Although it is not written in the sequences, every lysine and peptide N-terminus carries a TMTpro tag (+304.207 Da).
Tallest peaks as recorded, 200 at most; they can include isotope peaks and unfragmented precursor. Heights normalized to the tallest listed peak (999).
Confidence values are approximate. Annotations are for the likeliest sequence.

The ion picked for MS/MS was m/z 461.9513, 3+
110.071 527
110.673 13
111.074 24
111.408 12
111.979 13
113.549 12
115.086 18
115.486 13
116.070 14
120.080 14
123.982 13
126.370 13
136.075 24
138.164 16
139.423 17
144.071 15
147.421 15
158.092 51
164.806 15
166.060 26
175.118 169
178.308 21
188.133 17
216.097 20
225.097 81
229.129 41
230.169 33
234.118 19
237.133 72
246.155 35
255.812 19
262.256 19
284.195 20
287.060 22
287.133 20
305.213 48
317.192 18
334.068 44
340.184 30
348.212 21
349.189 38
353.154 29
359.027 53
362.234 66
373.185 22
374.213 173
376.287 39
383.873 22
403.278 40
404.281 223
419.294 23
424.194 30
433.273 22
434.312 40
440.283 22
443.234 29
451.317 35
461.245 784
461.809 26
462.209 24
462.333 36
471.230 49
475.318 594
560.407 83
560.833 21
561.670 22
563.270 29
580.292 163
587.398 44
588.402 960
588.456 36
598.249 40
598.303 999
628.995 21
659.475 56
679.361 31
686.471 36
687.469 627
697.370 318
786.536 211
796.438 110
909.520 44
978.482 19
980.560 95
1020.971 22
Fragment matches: y1+ +R at 175.118; y2+ +A at 246.155; y3+ +A at 317.192; y4+ +G at 374.213; y6+ +HS at 598.303; y7+ +V at 697.370; y7++ at 349.189; y8+ +V at 796.438; y9+ +L at 909.520; y10+ +A at 980.560; b1+ +V at 404.281; b2+ +A at 475.318; b3+ +L at 588.402; b4+ +V at 687.469; b5+ +V at 786.536; y1-NH3+ at 158.092; y2-NH3+ at 229.129; y5-H2O+ at 443.234; y6-H2O+ at 580.292; y7-H2O+ at 679.361; y7-H2O++ at 340.184; a1+ at 376.287; a3+ at 560.407; a4+ at 659.475; internal-SGA at 216.097; internal-HS at 225.097; internal-VH at 237.133; internal-ALV at 284.195; internal-SGAA at 287.133; internal-HSGA at 353.154; imm. H at 110.071; whole tag at 305.213; imm. H isotope at 111.074
Sequences that fit:
* VALVVHSGAAR 99%
Modified residues: only the fixed ones; Monoisotopic mass: 1382.8319 Da

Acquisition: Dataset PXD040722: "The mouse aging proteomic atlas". Biological source: Mus musculus. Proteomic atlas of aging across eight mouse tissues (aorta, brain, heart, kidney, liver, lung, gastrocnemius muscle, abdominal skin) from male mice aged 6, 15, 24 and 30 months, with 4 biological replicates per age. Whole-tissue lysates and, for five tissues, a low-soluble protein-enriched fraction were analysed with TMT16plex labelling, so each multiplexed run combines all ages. Sample conditions: strain: C57BL/6J; genotype: wild type; mixed in run: ages 6, 15, 24 and 30 months. Digestion of the proteins employed trypsin. Acquisition instrument: Orbitrap Fusion Lumos.